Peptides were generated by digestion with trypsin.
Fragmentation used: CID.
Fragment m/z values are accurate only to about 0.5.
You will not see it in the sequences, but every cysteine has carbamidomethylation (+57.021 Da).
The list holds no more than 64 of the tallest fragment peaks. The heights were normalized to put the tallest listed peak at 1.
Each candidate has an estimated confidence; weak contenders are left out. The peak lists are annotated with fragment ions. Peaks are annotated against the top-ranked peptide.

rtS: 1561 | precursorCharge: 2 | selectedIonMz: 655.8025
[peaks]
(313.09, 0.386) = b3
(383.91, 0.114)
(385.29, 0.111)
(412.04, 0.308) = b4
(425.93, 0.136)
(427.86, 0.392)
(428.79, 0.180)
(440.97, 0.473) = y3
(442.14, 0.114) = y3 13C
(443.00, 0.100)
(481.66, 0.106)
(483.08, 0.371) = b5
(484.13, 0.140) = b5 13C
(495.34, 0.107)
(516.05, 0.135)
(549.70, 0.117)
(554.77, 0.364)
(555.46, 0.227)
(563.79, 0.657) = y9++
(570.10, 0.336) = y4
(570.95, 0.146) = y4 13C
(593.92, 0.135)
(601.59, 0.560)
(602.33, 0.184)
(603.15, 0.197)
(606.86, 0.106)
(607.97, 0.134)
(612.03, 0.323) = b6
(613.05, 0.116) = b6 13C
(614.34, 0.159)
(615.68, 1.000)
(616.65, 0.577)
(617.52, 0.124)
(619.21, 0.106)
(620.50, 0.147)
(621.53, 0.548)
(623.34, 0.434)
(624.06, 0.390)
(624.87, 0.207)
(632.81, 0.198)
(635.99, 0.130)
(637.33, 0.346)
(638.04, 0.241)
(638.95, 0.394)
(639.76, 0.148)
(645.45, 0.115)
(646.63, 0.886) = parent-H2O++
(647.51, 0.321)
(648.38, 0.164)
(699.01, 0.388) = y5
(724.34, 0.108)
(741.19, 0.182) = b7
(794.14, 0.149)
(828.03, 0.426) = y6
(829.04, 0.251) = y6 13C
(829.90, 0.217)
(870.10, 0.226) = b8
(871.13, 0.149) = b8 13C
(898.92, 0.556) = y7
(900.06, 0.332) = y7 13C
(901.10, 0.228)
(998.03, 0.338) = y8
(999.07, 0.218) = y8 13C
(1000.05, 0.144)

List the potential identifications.
ALQVAEEEM[+15.9949]M[+15.9949]K
Match confidence: 99%

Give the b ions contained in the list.
b3, b4, b5, b6, b7 and b8.

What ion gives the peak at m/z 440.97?
m/z 440.97 corresponds to y3, i.e. the last 3 residues (MMK), charge 1+.